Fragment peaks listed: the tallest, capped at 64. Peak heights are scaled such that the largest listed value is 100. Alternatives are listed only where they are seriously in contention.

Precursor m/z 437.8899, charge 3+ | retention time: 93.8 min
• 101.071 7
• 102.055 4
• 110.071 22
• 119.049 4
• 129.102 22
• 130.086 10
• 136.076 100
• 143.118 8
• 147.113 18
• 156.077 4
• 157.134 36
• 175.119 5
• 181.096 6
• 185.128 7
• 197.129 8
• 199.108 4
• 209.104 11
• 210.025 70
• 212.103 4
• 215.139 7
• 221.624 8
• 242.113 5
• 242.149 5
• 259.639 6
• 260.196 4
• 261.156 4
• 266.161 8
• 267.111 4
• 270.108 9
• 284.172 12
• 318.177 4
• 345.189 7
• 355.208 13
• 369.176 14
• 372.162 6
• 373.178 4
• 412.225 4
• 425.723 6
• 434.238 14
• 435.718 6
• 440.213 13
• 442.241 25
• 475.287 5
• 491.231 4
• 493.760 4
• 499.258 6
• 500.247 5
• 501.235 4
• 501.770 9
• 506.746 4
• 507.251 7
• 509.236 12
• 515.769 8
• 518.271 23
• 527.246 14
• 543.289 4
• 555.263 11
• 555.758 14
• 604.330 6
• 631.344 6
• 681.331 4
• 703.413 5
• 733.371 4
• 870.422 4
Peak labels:
- imm Q, 101.07
- imm E, 102.06
- imm H, 110.07
- y1-H2O, 129.10
- y1-NH3, 130.09
- y1, 147.11
- a2, 157.13
- b2, 185.13
- y2, 260.20
- y7++, 435.72
- y4, 475.29
- y8-H2O++, 491.23
- y9-H2O++, 555.26
- y9-NH3++, 555.76
- y5, 604.33
- y6, 733.37
Call: ALQEHEESQIK
Certainty: firm, 99%
PTMs: none | Molecular formula: C55H90N16O21 | Calculated monoisotopic mass: 1310.6466 Da | Observed mass: 1310.648 Da

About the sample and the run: The digesting enzyme was trypsin.